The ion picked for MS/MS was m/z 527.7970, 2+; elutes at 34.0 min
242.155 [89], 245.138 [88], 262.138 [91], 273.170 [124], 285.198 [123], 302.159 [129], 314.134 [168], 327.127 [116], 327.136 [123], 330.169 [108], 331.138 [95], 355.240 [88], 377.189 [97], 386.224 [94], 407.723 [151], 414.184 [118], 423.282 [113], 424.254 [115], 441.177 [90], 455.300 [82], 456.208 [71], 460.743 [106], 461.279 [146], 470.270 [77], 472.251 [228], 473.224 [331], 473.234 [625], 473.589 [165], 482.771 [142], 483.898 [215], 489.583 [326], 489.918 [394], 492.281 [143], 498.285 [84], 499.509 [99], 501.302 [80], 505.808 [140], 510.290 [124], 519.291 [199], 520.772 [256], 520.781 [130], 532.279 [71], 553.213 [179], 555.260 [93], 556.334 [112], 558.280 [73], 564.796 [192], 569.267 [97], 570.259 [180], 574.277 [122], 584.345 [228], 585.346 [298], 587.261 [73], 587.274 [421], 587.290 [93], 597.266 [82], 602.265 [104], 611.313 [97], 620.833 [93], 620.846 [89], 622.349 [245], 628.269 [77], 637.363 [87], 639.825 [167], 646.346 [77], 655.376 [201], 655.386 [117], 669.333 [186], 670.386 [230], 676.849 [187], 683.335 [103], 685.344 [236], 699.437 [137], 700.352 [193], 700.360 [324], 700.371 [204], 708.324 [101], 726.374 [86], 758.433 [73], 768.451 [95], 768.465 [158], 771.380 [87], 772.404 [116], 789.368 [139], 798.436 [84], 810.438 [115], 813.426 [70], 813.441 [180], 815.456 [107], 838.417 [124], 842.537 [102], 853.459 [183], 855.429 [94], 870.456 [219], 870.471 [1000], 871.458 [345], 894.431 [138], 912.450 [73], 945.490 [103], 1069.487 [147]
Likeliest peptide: AIGLINPNDK
Certainty: high, 99%
PTMs: none
Calculated mass: 1053.5819 Da
Precursor mass error: -2.3 ppm
Bonds covered: 7 of 9
Species: Candidatus Lokiarchaeum
What each peak is:
262.138: y2
327.127: int PND
355.240: b4
456.208: y4-NH3
473.234: y4
492.281: y9++
519.291: precursor-NH3++
569.267: y5-H2O
570.259: y5-NH3
587.274: y5
683.335: y6-NH3
700.360: y6
813.441: y7
870.471: y8

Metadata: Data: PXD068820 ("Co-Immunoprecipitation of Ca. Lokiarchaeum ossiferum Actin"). Source organism: Candidatus Lokiarchaeum ossiferum. Sample conditions: material: formaldehyde-crosslinked cell lysate; treatment: anti-Lokiactin antibody pull-down; extract: immunoprecipitation, on-bead digest. The proteins were cleaved with trypsin. Acquisition instrument: timsTOF HT.